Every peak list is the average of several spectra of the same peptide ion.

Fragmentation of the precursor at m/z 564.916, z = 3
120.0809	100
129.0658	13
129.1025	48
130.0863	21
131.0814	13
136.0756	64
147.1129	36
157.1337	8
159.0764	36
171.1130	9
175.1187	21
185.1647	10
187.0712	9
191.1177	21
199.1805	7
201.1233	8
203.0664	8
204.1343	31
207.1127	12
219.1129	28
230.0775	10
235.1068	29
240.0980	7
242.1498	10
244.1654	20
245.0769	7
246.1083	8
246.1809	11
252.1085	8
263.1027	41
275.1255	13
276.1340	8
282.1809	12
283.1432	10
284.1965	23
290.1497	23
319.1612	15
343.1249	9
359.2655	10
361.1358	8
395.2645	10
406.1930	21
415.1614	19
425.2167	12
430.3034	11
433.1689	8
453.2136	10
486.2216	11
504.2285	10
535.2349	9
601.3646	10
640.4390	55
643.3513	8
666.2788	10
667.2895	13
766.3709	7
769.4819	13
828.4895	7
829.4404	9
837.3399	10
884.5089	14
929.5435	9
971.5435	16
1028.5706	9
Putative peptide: FAAYFQQGNMESN(+0.98)GK
Confidence: 99%
Formula: C74H105N19O25S | Monoisotopic mass: 1691.7250 Da | Explained intensity: 42% | Source protein: Glucose-6-phosphate isomerase (pgi, P0A6T1) | Position in protein: 345-359 | Species: Escherichia coli
Interpreted peaks:
y1+: 147.1129
y2+: 204.1343
y3+: 319.1612
y4+: 406.1930
y5+: 535.2349
y6+: 666.2788
y8+: 837.3399
b2+: 219.1129
b3+: 290.1497
b4+: 453.2136
y1-H2O+: 129.1025
y1-NH3+: 130.0863
a2+: 191.1177
a4+: 425.2167
imm(F): 120.0809
imm(Y): 136.0756

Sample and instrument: In terms of species, the sample is from Escherichia coli. Fragmentation mode: HCD.